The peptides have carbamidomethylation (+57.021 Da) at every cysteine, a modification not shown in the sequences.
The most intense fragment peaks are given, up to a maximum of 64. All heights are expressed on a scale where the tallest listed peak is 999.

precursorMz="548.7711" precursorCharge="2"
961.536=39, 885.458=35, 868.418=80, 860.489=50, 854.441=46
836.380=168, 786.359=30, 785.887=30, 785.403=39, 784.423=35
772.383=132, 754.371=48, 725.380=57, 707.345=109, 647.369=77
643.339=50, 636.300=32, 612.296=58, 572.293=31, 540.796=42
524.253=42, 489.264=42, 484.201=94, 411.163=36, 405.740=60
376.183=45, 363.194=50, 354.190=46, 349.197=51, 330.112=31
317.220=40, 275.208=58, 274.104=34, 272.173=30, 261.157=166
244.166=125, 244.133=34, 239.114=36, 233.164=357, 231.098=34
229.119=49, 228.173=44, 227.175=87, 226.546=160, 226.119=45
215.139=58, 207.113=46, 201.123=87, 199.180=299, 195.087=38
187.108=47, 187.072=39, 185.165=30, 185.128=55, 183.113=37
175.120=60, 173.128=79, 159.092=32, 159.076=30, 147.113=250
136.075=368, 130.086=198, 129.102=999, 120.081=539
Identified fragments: 147.113 (y1 +K), 376.183 (y4 +DGG), 489.264 (y5 +L), 636.300 (y6 +M(ox)), 707.345 (y7 +A), 261.157 (b2 +FL), 836.380 (b7), 129.102 (y1-H2O), 130.086 (y1-NH3), 187.108 (y2-NH3), 244.133 (y3-NH3), 643.339 (y7-CH4SO), 772.383 (y8-CH4SO), 233.164 (a2), 120.081 (imm. F)
Assignment: FLEAM(ox)LDGGK
Est. probability: 99%
Modified residues: oxidation on M5
Precursor error: +0.5 ppm
Explained intensity: 50%
Bond coverage: 7 of 9
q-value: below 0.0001
Precursor neutral mass: 1095.528 Da
Order taken from the database: F1-L2

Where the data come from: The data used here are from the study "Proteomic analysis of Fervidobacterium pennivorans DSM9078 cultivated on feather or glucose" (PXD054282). Organism of origin: Fervidobacterium pennivorans DSM 9078. Conditions of this sample: strain: DSM 9078; genome: CP003260. Enzyme used for proteolysis: trypsin. Acquisition instrument: Orbitrap Exploris 480.